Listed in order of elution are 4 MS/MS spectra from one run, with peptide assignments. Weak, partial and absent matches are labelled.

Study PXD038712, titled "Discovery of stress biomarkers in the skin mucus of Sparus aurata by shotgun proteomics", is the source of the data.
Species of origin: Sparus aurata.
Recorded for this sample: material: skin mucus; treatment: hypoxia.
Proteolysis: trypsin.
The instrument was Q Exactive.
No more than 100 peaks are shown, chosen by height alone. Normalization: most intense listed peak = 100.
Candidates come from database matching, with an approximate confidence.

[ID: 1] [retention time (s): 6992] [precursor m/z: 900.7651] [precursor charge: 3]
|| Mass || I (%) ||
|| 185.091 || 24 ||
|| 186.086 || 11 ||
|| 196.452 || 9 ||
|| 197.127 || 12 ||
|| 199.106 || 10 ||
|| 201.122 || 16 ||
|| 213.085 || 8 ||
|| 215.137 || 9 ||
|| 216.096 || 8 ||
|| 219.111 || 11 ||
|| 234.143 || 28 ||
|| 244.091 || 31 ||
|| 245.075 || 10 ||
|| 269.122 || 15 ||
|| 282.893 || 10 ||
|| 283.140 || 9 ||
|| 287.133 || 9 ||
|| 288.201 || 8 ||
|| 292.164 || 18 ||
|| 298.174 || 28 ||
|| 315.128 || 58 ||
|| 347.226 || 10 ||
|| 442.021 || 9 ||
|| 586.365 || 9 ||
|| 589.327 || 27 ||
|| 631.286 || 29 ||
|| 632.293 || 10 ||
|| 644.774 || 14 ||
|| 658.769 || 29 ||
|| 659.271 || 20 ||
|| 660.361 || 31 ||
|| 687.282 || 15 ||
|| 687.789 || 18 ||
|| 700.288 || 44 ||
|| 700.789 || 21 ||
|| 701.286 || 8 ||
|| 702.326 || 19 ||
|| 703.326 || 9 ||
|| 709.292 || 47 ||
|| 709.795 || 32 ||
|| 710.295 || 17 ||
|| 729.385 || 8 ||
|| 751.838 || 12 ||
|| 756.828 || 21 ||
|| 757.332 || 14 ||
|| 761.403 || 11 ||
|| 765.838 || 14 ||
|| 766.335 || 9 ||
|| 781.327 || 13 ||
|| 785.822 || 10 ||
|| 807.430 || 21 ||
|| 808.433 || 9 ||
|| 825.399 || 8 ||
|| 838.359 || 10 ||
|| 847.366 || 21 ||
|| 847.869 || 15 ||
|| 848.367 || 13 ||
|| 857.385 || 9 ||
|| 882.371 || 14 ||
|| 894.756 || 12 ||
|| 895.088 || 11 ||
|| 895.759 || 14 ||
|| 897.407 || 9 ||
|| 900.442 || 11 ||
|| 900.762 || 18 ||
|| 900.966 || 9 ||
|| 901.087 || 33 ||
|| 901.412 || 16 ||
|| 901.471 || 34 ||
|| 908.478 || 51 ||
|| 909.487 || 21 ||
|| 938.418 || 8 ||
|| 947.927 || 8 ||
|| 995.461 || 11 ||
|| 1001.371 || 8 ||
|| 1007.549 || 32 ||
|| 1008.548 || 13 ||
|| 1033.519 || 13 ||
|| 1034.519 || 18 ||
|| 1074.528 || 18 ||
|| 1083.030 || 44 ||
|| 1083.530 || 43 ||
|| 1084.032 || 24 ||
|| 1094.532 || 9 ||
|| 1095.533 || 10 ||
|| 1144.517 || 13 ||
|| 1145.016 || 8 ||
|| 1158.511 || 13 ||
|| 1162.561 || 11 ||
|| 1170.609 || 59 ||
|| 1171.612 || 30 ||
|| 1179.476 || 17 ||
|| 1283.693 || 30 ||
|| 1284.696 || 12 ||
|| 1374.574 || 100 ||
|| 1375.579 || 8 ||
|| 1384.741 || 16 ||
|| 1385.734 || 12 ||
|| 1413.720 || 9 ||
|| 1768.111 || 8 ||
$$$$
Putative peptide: C(pyrocam)TYKPTMEGQHTIYVTFAGGQISK
Confidence: 0.70
Annotated peaks:
- 234.143: y2 +SK
- 347.226: y3 +I
- 589.327: y6 +GGQ
- 660.361: y7 +A
- 807.430: y8 +F
- 908.478: y9 +T
- 1007.549: y10 +V
- 1170.609: y11 +Y
- 1283.693: y12 +I
- 1384.741: y13 +T
- 761.403: y14^2+ +H
- 1083.030: y20^2+
- 1179.476: b10
- 658.769: b11^2+ +H
- 709.292: b12^2+ +T
- 765.838: b13^2+ +I
- 847.366: b14^2+ +Y
- 1074.528: y20-NH3^2+
- 700.288: b12-H2O^2+
- 756.828: b13-H2O^2+
- 838.359: b14-H2O^2+
- 938.418: b16-H2O^2+
- 894.756: parent-H2O^3+
- 900.762: parent^3+
- 186.086: internal GQ
- 197.127: internal TI-H2O
- 199.106: internal PT
- 201.122: internal VT
- 215.137: internal TI
- 219.111: internal FA
- 292.164: internal YK
- 315.128: internal EGQ
- 659.271: b11^2+ iso1
- 700.789: b12-H2O^2+ iso1
- 701.286: b12-H2O^2+ iso2
- 709.795: b12^2+ iso1
- 710.295: b12^2+ iso2
- 757.332: b13-H2O^2+ iso1
- 766.335: b13^2+ iso1
- 808.433: y8 iso1
- 847.869: b14^2+ iso1
- 848.367: b14^2+ iso2
- 895.088: parent-H2O^3+ iso1
- 909.487: y9 iso1
- 1008.548: y10 iso1
- 1083.530: y20^2+ iso1
- 1084.032: y20^2+ iso2
- 1171.612: y11 iso1
- 1284.696: y12 iso1
- 1385.734: y13 iso1

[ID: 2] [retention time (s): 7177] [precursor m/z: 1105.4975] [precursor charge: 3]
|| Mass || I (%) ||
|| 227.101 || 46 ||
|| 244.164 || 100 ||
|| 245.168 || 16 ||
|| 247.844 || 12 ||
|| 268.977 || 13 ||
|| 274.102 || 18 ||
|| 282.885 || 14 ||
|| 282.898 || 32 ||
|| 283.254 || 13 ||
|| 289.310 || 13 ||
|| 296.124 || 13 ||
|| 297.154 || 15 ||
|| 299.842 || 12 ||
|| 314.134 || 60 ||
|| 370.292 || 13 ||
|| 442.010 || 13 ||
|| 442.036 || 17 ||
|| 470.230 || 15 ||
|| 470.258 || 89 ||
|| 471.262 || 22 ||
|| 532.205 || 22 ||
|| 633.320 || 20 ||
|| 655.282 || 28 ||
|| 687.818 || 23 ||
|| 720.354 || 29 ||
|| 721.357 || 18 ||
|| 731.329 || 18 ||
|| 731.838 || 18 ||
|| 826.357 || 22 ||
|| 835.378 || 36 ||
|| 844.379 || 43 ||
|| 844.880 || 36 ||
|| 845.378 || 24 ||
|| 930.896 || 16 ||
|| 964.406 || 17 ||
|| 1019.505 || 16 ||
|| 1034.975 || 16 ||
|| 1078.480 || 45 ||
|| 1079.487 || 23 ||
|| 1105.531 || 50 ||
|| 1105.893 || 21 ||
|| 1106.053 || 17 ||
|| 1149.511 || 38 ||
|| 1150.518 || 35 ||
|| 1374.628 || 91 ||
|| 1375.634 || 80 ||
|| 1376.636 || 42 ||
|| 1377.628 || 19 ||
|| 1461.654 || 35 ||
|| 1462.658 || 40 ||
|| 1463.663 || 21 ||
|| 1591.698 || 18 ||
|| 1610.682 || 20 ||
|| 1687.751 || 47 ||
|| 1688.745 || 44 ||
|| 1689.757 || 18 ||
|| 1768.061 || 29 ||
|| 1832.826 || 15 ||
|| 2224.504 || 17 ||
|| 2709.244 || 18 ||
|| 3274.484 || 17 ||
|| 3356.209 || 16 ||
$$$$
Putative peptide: SEGFELYNNSVQNGSPESPQAGWDSYPEPK with an M+1 precursor
Confidence: 0.70
Other contenders: SEGFELYNNSVQN(deam)GSPESPQAGWDSYPEPK, probability 0.15
Protein's organism: Sparus aurata
Annotated peaks for the leading candidate:
- 244.164: y2 +PK
- 470.258: y4 +PE
- 633.320: y5 +Y
- 720.354: y6 +S
- 835.378: y7 +D
- 1078.480: y9 +GW
- 1149.511: y10 +A
- 1374.628: y12 +PQ
- 687.818: y12^2+
- 1461.654: y13 +S
- 731.329: y13^2+
- 1687.751: y15 +PE
- 844.379: y15^2+
- 274.102: b3 +SEG
- 826.357: b7
- 532.205: b5-H2O
- 227.101: internal PE
- 296.124: internal SPE-H2O
- 297.154: internal PQA
- 314.134: internal SPE
- 655.282: internal PQAGWD
- 245.168: y2 iso1
- 471.262: y4 iso1
- 721.357: y6 iso1
- 844.880: y15^2+ iso1
- 845.378: y15^2+ iso2
- 1079.487: y9 iso1
- 1150.518: y10 iso1
- 1375.634: y12 iso1
- 1376.636: y12 iso2
- 1377.628: y12 iso3
- 1462.658: y13 iso1
- 1463.663: y13 iso2
- 1688.745: y15 iso1
- 1689.757: y15 iso2

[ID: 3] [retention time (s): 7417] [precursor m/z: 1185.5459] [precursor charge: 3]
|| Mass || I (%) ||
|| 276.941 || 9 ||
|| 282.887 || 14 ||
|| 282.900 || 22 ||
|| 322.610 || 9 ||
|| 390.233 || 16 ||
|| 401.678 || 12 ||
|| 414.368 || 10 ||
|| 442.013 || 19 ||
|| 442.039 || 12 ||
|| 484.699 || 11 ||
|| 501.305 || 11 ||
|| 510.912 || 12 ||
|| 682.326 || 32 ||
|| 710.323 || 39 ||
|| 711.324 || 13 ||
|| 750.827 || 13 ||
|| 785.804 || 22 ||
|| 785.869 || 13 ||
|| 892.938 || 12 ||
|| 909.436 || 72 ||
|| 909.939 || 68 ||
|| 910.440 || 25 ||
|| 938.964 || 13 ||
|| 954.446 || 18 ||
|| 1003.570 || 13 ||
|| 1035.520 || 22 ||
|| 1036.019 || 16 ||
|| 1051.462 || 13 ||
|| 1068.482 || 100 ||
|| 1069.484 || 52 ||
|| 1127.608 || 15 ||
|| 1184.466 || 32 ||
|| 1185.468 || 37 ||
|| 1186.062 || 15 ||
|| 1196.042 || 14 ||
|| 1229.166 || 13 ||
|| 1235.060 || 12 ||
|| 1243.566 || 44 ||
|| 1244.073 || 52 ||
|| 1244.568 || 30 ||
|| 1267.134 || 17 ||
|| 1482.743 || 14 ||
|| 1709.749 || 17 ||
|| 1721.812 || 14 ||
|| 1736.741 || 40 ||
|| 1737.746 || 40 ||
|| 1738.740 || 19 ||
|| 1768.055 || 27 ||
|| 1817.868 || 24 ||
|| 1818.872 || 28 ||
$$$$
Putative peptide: RNEFYPFNPPSEEEPPSESDSDQSVLSVSGVK with an M+1 precursor
Confidence: 0.60
Annotated peaks:
- 390.233: y4
- 1003.570: y10
- 1817.868: y18
- 909.436: y18^2+
- 1243.566: y24^2+
- 710.323: b5
- 954.446: b7 +PF
- 1068.482: b8 +N
- 1736.741: b14
- 1235.060: y24-NH3^2+
- 1051.462: b8-NH3
- 682.326: a5
- 711.324: b5 iso1
- 909.939: y18^2+ iso1
- 910.440: y18^2+ iso2
- 1069.484: b8 iso1
- 1244.073: y24^2+ iso1
- 1244.568: y24^2+ iso2
- 1737.746: b14 iso1
- 1738.740: b14 iso2
- 1818.872: y18 iso1

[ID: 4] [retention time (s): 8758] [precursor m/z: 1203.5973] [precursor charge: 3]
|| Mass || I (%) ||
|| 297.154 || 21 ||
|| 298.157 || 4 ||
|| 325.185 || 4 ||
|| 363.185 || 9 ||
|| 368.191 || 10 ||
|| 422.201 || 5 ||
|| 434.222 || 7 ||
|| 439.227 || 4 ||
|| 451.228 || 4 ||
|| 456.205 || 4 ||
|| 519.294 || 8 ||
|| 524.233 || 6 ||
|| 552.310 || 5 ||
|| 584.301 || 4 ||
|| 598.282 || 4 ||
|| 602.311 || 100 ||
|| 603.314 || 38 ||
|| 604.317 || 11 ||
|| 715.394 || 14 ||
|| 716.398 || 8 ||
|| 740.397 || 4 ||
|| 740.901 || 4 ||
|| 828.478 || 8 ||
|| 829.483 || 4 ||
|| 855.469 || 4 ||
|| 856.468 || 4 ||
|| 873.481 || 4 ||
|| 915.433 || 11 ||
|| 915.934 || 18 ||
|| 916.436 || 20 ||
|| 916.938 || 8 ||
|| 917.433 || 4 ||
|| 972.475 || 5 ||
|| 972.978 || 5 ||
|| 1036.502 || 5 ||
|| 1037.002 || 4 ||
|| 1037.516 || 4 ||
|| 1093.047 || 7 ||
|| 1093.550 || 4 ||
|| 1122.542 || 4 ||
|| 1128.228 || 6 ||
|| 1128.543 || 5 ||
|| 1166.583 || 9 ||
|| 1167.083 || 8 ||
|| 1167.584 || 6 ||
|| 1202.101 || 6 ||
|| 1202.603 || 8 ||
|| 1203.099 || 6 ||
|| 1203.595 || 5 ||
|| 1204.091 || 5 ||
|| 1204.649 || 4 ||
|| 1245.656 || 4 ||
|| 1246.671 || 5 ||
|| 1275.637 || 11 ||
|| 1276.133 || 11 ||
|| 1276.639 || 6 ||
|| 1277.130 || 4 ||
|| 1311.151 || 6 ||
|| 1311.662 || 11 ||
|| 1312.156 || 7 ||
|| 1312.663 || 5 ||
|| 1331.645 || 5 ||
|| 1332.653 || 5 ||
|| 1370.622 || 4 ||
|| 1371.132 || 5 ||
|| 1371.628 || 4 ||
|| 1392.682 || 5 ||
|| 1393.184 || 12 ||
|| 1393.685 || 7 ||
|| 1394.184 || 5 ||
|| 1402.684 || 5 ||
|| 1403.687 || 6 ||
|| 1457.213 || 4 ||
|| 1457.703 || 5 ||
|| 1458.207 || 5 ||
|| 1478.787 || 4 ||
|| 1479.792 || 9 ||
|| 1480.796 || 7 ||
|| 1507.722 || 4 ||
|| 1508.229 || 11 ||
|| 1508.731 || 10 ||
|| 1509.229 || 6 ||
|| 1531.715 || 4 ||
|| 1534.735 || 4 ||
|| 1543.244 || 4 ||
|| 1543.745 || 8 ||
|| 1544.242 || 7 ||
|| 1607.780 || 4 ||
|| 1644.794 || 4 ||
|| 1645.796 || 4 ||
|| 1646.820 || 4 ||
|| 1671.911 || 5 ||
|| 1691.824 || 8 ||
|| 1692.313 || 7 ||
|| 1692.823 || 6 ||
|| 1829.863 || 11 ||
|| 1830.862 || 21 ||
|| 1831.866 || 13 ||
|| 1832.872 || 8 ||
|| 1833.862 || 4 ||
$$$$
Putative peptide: NLPAQATEYAFAFIQIPQ(deam)DEDARADVVDC(cam)IVK
Confidence: 0.50
Annotated peaks:
- 519.294: y4
- 1245.656: y11
- 1830.862: y16
- 915.934: y16^2+
- 972.475: y17^2+ +I
- 1036.502: y18^2+ +Q
- 1093.047: y19^2+ +I
- 1166.583: y20^2+ +F
- 1275.637: y22^2+ +FA
- 1311.151: y23^2+ +A
- 1392.682: y24^2+ +Y
- 1457.213: y25^2+ +E
- 1507.722: y26^2+ +T
- 1543.244: y27^2+ +A
- 325.185: b3 +NLP
- 1331.645: b24^2+
- 1534.735: y27-NH3^2+
- 1203.595: parent^3+
- 297.154: internal PAQ
- 368.191: internal PAQA
- 598.282: internal PAQATE
- 298.157: internal PAQ iso1
- 916.436: y16^2+ iso1
- 916.938: y16^2+ iso2
- 917.433: y16^2+ iso3
- 972.978: y17^2+ iso1
- 1037.002: y18^2+ iso1
- 1093.550: y19^2+ iso1
- 1167.083: y20^2+ iso1
- 1167.584: y20^2+ iso2
- 1276.133: y22^2+ iso1
- 1276.639: y22^2+ iso2
- 1277.130: y22^2+ iso3
- 1311.662: y23^2+ iso1
- 1312.156: y23^2+ iso2
- 1312.663: y23^2+ iso3
- 1393.184: y24^2+ iso1
- 1393.685: y24^2+ iso2
- 1394.184: y24^2+ iso3
- 1457.703: y25^2+ iso1
- 1458.207: y25^2+ iso2
- 1508.229: y26^2+ iso1
- 1508.731: y26^2+ iso2
- 1509.229: y26^2+ iso3
- 1543.745: y27^2+ iso1
- 1544.242: y27^2+ iso2
- 1831.866: y16 iso1
- 1832.872: y16 iso2
- 1833.862: y16 iso3